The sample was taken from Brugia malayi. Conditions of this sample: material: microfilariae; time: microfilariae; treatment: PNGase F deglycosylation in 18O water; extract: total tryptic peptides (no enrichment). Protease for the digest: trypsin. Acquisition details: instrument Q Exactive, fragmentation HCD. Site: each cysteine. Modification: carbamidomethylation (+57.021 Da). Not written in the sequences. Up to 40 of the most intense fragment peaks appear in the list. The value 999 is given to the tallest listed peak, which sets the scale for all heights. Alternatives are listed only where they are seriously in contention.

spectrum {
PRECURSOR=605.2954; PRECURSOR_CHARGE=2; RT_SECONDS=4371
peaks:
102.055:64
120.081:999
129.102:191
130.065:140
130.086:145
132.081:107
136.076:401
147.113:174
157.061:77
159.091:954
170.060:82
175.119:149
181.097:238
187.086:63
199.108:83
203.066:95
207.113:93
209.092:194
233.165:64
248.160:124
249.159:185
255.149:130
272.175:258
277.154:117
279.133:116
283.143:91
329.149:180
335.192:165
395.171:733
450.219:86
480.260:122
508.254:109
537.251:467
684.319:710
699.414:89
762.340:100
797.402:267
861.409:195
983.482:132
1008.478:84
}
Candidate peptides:
#1 EPWLFSDSTK, probability 99%
Modifications: none
Calculated monoisotopic mass: 1208.5714 Da
From protein: BMA-AAGR-4 (bma-aagr-4, A0A0H5S6I5)
Order not fixed by the main ion series: E1-P2
Fragment ions:
a1: 102.055
imm(F): 120.081
y1-H2O: 129.102
y1-NH3: 130.086
y1: 147.113
imm(W): 159.091
a2: 199.108
internal SD: 203.066
b2-H2O: 209.092
y2: 248.160
y3: 335.192
b3-H2O: 395.171
y4: 450.219
b4-H2O: 508.254
y5: 537.251
y6: 684.319
y7: 797.402
y8: 983.482